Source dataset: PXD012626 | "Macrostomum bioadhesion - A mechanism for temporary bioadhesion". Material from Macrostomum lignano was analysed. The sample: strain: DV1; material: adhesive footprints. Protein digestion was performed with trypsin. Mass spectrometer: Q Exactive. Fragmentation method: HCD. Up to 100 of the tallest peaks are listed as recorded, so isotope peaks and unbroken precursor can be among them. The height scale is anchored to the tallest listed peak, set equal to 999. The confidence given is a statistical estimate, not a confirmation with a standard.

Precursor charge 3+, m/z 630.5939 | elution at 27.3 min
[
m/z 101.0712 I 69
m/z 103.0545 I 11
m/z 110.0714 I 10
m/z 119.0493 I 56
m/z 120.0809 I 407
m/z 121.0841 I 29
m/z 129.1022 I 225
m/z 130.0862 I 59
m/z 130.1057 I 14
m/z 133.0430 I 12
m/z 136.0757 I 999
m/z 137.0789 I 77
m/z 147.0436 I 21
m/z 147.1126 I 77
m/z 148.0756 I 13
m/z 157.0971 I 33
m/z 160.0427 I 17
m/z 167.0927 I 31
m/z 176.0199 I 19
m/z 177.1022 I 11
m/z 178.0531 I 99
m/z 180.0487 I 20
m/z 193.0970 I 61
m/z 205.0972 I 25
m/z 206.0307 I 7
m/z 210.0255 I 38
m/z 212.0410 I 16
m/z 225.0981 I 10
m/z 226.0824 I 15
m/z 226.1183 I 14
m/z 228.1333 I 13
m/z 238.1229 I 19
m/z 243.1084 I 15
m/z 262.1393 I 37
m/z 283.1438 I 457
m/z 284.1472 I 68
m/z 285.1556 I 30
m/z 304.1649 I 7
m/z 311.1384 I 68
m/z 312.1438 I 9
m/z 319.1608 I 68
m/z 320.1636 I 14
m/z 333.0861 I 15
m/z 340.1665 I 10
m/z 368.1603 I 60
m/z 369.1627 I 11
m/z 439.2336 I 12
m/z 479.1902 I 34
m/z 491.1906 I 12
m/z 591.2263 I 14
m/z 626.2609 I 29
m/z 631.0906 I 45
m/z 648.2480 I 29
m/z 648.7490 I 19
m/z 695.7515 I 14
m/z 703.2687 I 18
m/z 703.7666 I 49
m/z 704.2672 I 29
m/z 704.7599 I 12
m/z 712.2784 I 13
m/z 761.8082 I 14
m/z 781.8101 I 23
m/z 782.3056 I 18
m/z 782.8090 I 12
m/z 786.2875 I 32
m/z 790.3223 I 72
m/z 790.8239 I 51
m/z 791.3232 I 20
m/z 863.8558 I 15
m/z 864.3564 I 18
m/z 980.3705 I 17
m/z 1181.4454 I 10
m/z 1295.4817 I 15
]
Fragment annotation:
immonium Q 101.07
immonium H 110.07
immonium F 120.08
immonium F iso1 121.08
y_1-H2O 129.10
y_1-NH3 130.09
y_1-H2O iso1 130.11
immonium C(cam) 133.04
immonium Y 136.08
immonium Y iso1 137.08
y_1 147.11
internal-GV 157.10
internal-FG-CO 177.10
internal-FG 205.10
internal-VQ 228.13
internal-QN 243.11
y_2 262.14
a_2 283.14
a_2 iso1 284.15
internal-GVQ 285.16
internal-FGV 304.16
b_2 311.14
b_2 iso1 312.14
y_3 319.16
y_3 iso1 320.16
internal-C[Carbamidomethyl]GD 333.09
a_3 340.17
b_3 368.16
b_3 iso1 369.16
y_4 479.19
y_9²⁺ 591.23
y_5 626.26
y_10²⁺ 648.25
y_10²⁺ iso1 648.75
y_11-H2O²⁺ 703.27
y_11-NH3²⁺ 703.77
y_11-NH3²⁺ iso1 704.27
y_11²⁺ 712.28
y_12²⁺ 761.81
y_13-NH3²⁺ 781.81
y_13-NH3²⁺ iso1 782.31
y_13-NH3²⁺ iso2 782.81
y_6 786.29
y_13²⁺ 790.32
y_13²⁺ iso1 790.82
y_13²⁺ iso2 791.32
y_14²⁺ 863.86
y_14²⁺ iso1 864.36
y_7 980.37
y_9 1181.45
y_10 1295.48
Top hit: YFGVQNSNH[Carbamidomethyl]C[Carbamidomethyl]FC[Carbamidomethyl]GDK
Estimated confidence: strong, 90%
Modified residues: carbamidomethylation on H9, carbamidomethylation on C10 and carbamidomethylation on C12 | Elemental formula: C80H112N24O26S2 | Monoisotopic mass: 1888.7621 Da | Error: -1.2 ppm | Measured neutral mass: 1888.760 Da | Stretches of unproven order: S7-N8